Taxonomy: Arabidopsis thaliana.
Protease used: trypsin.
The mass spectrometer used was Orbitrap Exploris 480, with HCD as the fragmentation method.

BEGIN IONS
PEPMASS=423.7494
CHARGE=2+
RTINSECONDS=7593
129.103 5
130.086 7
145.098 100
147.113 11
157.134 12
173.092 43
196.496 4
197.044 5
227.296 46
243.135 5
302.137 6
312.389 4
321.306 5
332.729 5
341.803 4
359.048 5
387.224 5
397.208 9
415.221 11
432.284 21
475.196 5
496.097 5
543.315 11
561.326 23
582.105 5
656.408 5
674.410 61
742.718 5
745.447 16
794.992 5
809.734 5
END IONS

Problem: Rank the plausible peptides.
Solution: TAELKLAT (99%)

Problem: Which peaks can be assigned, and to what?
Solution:
432.28,y4
674.41,y6
745.45,y7
173.09,b2
302.14,b3
415.22,b4
543.32,b5
656.41,b6
397.21,b4-H2O
145.10,a2
387.22,a4
243.14,internal EL

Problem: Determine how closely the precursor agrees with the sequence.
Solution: Referenced to the computed m/z of 423.7502, the error is -1.9 ppm.

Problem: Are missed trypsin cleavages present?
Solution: 1 missed, following K5.

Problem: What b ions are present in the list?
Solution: b2, b3, b4, b5 and b6.

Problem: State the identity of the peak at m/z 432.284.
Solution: m/z 432.284 is due to y4, that is, the last 4 residues (KLAT), charge 1+.